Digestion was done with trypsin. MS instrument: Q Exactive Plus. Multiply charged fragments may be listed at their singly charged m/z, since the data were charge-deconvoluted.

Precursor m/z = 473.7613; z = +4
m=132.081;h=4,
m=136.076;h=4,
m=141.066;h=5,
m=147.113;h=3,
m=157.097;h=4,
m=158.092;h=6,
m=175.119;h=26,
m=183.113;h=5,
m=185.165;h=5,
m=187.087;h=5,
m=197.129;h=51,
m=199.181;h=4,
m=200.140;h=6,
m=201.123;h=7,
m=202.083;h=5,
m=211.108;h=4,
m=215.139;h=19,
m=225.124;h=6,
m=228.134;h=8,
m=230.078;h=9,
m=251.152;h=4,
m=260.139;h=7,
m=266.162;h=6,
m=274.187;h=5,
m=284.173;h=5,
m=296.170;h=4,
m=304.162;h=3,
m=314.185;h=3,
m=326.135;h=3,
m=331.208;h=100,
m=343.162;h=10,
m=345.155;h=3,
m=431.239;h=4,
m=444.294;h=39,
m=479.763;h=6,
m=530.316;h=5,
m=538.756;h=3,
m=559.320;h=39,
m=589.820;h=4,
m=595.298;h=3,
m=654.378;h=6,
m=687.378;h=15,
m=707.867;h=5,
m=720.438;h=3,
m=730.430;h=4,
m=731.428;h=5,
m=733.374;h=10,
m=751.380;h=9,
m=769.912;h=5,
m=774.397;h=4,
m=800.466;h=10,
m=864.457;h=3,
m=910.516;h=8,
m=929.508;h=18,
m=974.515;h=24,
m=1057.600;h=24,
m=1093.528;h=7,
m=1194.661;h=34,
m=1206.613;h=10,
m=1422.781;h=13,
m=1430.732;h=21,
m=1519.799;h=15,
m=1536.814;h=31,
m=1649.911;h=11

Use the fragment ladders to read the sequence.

At charge 4+, a precursor m/z of 473.7613 gives a neutral mass of 1891.016 Da.

y-ion ladder, read starting at the C-terminus, from H2O plus a proton (19.018):
y1 175.119: +156.101 = R
y2 274.187: +99.068 = V
y3 331.208: +57.021 = G
y4 444.294: +113.086 = L/I
y5 559.320: +115.026 = D
y6 687.378: +128.058 = Q
y7 800.466: +113.088 = L/I
y8 929.508: +129.042 = E
y9 1057.600: +128.092 = K
y10 1194.661: +137.061 = H
y12 1422.781: +228.120 = a gap that may be D + L/I, or E + V (this step gives no order)
y13 1536.814: +114.033 = N
y14 1649.911: +113.097 = L/I
Going from the last y ion to the whole peptide (MH+): 242.11 = a gap that may be E + L/I, or N + Q (this step gives no order)

Partial sequence: <242.11>LN<228.120>HKELQDLGVR. L is written for L/I.

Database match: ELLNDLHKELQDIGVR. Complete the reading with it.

- EL: calculated 242.127, observed 242.11
- DL: calculated 228.111, observed 228.120
The whole peptide comes to 1891.016 Da, against 1891.016 measured.

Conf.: 99%
Interpreted peaks:
* 157.10 = int(GV)
* 158.09 = y1-NH3
* 175.12 = y1
* 200.14 = int(LN-CO)
* 202.08 = int(ND-CO)
* 215.14 = a2
* 225.12 = b2-H2O
* 228.13 = int(LN)
* 230.08 = int(ND)
* 251.15 = int(LH)
* 266.16 = int(HK)
* 274.19 = y2
* 314.19 = y3-NH3
* 331.21 = y3
* 343.16 = int(LND)
* 444.29 = y4
* 559.32 = y5
* 654.38 = y11++
* 687.38 = y6
* 800.47 = y7
* 929.51 = y8
* 1057.60 = y9
* 1194.66 = y10
* 1422.78 = y12
* 1430.73 = b12-H2O
* 1519.80 = y13-NH3
* 1536.81 = y13
* 1649.91 = y14